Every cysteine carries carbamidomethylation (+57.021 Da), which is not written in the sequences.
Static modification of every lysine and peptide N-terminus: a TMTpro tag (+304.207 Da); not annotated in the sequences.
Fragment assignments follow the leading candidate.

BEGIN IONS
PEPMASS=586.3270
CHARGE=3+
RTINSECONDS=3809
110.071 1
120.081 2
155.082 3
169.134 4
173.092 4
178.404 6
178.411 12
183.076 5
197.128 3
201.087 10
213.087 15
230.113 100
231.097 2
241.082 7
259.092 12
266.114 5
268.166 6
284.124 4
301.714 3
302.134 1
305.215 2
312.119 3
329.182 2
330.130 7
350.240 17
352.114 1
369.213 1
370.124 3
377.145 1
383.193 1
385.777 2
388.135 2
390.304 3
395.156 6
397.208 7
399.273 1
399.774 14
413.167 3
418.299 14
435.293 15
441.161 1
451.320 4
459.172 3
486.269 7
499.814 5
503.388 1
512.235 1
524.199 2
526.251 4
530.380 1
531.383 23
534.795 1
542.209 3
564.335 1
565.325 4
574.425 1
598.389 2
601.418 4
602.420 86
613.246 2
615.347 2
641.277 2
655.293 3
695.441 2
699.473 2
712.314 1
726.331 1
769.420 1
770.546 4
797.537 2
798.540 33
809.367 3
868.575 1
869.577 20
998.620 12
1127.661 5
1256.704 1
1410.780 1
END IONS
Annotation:
ion	m/z
internal AT-H2O	155.082
internal PV-CO	169.134
internal AT	173.092
internal AE-H2O	183.076
internal PV	197.128
internal AE	201.087
y2-NH3	213.087
y2	230.113
internal EE-CO	231.097
internal EE-H2O	241.082
internal EE	259.092
internal APV	268.166
internal EAT-H2O	284.124
internal EAT	302.134
intact tag	305.215
internal AEE-H2O	312.119
y3	329.182
internal AEE	330.130
internal ATVP	369.213
internal EEE-H2O	370.124
internal EEE	388.135
a1	390.304
internal PVAE	397.208
b1	418.299
internal AEEE	459.172
a2	503.388
internal PVAEE	526.251
b2	531.383
a3	574.425
b3	602.420
internal PVAEEE	655.293
b4	699.473
a5	770.546
b5	798.540
b6	869.577
b7	998.620
b8	1127.661
b9	1256.704
b11-H2O	1410.780
Shortlist: {"LIAPVAEEEATVPN": "99%"}
Molecular formula: C72[13C]7H130N16[15N]2O26
Calculated mass: 1755.9579 Da
Precursor mass error: +0.7 ppm
Explained intensity: 74%
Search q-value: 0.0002
From protein: L-lactate dehydrogenase B chain (LDHB, P07195)
Protein positions: 8-21
Organism: Homo sapiens
Observed mass: 1755.959 Da
Cleavage: one end was not made by the enzyme

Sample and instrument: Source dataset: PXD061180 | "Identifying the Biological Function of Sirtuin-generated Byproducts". The sample was obtained from Homo sapiens. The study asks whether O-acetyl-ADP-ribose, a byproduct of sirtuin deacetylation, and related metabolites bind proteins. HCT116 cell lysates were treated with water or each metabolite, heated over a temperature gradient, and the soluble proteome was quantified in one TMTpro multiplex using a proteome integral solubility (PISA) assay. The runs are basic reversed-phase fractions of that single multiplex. Sample details: strain: HCT116; material: cell lysate; extract: soluble fraction after 48-58 °C heat gradient; multiplexed treatments: water control, O-acetyl-ADP-ribose, ADP-ribose, nicotinamide, NAD, AMP (1 mM each). The protease used was trypsin. Instrument = Orbitrap Fusion Lumos; fragmentation = HCD.